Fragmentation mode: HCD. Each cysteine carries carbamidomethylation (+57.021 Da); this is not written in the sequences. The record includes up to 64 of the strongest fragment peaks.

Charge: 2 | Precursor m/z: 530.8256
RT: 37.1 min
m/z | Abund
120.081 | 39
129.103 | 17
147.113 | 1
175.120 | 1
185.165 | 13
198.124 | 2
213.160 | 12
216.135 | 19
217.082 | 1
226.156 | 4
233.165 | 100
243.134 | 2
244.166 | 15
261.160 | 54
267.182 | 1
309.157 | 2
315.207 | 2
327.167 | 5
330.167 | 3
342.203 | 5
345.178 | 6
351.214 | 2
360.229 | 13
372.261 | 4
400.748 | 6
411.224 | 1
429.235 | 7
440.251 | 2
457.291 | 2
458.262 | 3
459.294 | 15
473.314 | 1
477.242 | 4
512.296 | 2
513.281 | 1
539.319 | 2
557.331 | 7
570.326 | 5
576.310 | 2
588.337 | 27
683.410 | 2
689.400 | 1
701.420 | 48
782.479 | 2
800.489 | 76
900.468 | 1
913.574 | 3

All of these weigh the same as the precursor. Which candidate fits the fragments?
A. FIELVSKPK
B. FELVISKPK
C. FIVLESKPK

C. Matches among the b and y ions: 10 for A, 7 for B and 14 for C.

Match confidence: 99%
Fragment ions:
- a2, 233.165
- y7, 800.489
- b2, 261.160
- y6, 701.420
- imm F, 120.081
- y5, 588.337
- internal-SK, 216.135
- y1-H2O, 129.103
- y2, 244.166
- y4, 459.294
- internal-IV-CO, 185.165
- b3, 360.229
- internal-IV, 213.160
- internal-VLES, 429.235
- y7++, 400.748
- internal-ESK, 345.178
- internal-VLE, 342.203
- internal-ESK-H2O, 327.167
- y5-H2O, 570.326
- y3, 372.261
- y2-H2O, 226.156
- y8, 913.574
- internal-LES, 330.167
- internal-LESK, 458.262
- internal-SK-H2O, 198.124
- internal-LE, 243.134
- y8++, 457.291
- y7-H2O, 782.479
- y6++, 351.214
- y6-H2O, 683.410
- y1, 147.113
- internal-ES, 217.082
- b4, 473.314